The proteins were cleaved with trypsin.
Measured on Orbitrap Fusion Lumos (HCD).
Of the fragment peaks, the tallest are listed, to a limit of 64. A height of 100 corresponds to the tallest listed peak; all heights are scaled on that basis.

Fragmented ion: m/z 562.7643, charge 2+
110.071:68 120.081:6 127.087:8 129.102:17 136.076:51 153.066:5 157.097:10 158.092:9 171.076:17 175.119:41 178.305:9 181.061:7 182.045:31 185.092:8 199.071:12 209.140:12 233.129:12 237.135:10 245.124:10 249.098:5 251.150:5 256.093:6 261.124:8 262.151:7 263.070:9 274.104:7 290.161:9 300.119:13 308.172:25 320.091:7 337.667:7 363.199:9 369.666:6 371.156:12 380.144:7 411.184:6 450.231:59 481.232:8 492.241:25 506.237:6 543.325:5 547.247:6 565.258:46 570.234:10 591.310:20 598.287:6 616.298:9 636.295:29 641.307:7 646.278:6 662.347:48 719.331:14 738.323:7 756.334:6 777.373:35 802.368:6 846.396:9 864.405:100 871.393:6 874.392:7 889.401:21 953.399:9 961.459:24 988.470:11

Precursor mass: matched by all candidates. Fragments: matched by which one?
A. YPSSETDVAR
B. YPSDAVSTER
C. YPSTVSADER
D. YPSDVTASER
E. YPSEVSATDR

B, that is, YPSDAVSTER.

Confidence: near certain
Peak identities: 175.119: y(1) | 492.241: y(4) | 591.310: y(5) | 662.347: y(6) | 777.373: y(7) | 864.405: y(8) | 961.459: y(9) | 481.232: y(9) 2+ | 261.124: b(2) | 158.092: y(1)-NH3 | 846.396: y(8)-H2O | 233.129: a(2) | 256.093: int. SDA-H2O | 274.104: int. SDA | 300.119: int. PSD | 371.156: int. PSDA | 136.076: imm(Y)